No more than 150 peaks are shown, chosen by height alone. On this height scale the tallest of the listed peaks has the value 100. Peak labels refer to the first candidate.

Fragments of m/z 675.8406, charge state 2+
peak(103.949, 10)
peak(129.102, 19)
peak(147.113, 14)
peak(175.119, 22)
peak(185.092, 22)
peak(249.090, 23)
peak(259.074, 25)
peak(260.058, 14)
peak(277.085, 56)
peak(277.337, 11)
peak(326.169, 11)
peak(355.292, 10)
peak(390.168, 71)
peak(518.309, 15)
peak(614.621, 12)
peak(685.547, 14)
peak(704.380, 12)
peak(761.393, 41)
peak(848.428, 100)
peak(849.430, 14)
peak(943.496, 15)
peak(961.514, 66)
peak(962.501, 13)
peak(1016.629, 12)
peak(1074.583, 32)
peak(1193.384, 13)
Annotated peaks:
175.119 → y1
518.309 → y4
704.380 → y6
761.393 → y7
848.428 → y8
961.514 → y9
1074.583 → y10
277.085 → b2
390.168 → b3
943.496 → y9-H2O
259.074 → b2-H2O
326.169 → b3-CH4SO
249.090 → a2
849.430 → y8 M+1
Best candidate: M[Oxidation]ELLSGGEMLVR (prob. 99%)
Formula: C56H99N15O19S2; Precursor mass error: -1.2 ppm; Explained intensity: 75%; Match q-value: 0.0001; Neutral mass: 1349.667 Da

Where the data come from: The peptides result from digestion with trypsin. Instrument used: Q Exactive. Fragmentation used: HCD.